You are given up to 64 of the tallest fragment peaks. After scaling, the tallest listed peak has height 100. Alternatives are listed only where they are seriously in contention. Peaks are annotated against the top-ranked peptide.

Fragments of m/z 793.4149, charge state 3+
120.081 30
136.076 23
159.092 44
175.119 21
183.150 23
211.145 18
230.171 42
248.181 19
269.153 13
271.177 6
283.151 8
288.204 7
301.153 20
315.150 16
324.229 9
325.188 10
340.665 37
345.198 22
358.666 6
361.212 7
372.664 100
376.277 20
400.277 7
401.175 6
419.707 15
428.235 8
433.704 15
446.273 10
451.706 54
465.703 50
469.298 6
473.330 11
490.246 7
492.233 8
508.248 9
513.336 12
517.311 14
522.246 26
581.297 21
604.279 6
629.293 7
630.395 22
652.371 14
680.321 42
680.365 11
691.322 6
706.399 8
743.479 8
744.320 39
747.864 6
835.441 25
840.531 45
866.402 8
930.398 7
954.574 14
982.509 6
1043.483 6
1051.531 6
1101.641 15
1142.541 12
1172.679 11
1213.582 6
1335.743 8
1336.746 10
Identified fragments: immonium F = 120.081 | immonium Y = 136.076 | immonium W = 159.092 | y1 = 175.119 | internal PL-CO = 183.150 | internal PL = 211.145 | cleaved tag = 230.171 | y2-NH3 = 271.177 | y2 = 288.204 | b3^2 = 315.150 | internal PLL = 324.229 | internal NPL = 325.188 | b1 = 345.198 | b4^2 = 372.664 | b2-CH4SO = 428.235 | y4 = 446.273 | b5^2 = 465.703 | b2 = 492.233 | y5 = 517.311 | b6^2 = 522.246 | b3 = 629.293 | y6 = 630.395 | b4-CH4SO = 680.321 | y7 = 743.479 | b4 = 744.320 | y8 = 840.531 | b12-NH3^2 = 866.402 | b5 = 930.398 | y9 = 954.574 | b6 = 1043.483 | y10 = 1101.641 | y11 = 1172.679 | y12 = 1335.743 | y12 iso1 = 1336.746
Possible identities: {"(+229.16)-DM(+15.99)HDWLYAFNPLLAGTIR": 0.99}
Modifications: a TMT 6/10/11-plex tag on the N-terminus and oxidation on M2
Calculated monoisotopic mass: 2377.2092 Da
Error: +5.8 ppm
From protein: Kinesin-like protein KIF1A (Kif1a, P33173)
Position in protein: 1665-1682
Protein's organism: Mus musculus
Neutral mass: 2377.223 Da
Stretches of unproven order: G15-T16
Probably co-isolated: (+229.16)-ISFEEFC(+57.02)AVVGGLDIHK(+229.16)/3 at m/z 793.77, with y1 = 376.277 | y2 = 513.336 | b4 = 706.399 | b5 = 835.441 | b6 = 982.509 | b7 = 1142.541 | b8 = 1213.582

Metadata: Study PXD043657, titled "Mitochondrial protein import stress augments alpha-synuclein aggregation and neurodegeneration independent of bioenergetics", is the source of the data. The biological material was derived from Mus musculus. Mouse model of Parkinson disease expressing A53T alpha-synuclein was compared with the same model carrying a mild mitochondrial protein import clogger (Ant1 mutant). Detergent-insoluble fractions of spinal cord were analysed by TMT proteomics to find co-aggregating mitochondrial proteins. The sample: material: spinal cord, Triton X-100 insoluble fraction; extract: 0.5% Triton X-100 insoluble fraction. Proteins were digested with trypsin. The mass spectrometer used for acquisition was Orbitrap Fusion Lumos.